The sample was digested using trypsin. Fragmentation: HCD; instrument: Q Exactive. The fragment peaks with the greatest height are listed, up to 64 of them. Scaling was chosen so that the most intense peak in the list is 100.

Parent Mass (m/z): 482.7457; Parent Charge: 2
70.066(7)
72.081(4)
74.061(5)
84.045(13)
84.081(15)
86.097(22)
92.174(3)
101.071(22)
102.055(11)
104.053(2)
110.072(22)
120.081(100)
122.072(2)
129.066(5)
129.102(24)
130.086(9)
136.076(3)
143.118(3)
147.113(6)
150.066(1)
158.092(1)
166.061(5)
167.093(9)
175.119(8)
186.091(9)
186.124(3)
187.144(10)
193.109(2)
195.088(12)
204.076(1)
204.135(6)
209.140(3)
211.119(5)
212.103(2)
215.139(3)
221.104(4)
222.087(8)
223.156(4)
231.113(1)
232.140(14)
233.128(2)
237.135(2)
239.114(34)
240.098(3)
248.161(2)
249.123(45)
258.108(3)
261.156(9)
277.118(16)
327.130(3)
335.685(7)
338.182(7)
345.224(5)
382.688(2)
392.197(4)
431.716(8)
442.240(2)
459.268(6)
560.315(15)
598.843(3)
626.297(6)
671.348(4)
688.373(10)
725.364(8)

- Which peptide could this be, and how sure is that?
  FEQTNLGR (very strong, 99%)

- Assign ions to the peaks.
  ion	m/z
T immonium	74.061
E-18 immonium	84.045
L/I immonium	86.097
Q immonium	101.071
E immonium	102.055
F immonium	120.081
y1-17	158.092
y1	175.119
y2	232.140
internal-EQ-18	240.098
a2	249.123
internal-EQ	258.108
b2	277.118
y6-18^2+	335.685
y3	345.224
y4-17	442.240
y4	459.268
y5	560.315
y6-17	671.348
y6	688.373

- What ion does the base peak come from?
  The ion F immonium accounts for m/z 120.081: the immonium ion of phenylalanine.

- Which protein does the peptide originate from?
  5'-nucleotidase (nutA, B6EHI5), residues 383 to 390.

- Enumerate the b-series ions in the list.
  b2.

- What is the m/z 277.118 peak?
  That peak, m/z 277.118, is b2: the first 2 residues (FE), charge 1+.